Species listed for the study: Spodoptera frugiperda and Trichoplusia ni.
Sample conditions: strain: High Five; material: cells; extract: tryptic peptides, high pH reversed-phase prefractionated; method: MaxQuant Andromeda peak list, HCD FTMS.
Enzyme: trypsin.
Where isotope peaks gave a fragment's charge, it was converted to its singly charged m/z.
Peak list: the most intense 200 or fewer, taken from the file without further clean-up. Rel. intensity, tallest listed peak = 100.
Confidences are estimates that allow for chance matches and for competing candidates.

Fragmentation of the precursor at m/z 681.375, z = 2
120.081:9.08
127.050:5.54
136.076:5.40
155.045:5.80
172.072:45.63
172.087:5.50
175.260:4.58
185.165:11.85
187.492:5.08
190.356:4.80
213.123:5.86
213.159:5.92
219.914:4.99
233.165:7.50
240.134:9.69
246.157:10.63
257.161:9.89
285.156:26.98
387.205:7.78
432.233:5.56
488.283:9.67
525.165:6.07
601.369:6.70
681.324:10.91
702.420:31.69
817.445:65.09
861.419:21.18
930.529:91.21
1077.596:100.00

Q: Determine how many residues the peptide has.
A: 12 residues in total.

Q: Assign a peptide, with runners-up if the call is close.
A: {"GNIFLN[+0.9840]TLLEAR": "99%"}

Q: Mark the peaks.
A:
  246.157 y2
  488.283 y4
  601.369 y5
  702.420 y6
  817.445 y7
  930.529 y8
  1077.596 y9
  172.072 b2
  285.156 b3
  155.045 b2-NH3
  257.161 a3
  120.081 imm F

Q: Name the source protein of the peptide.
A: Translation initiation factor eIF2B subunit alpha (LOC113492631, A0A7E5VCI0, Trichoplusia ni), residues 98 to 109.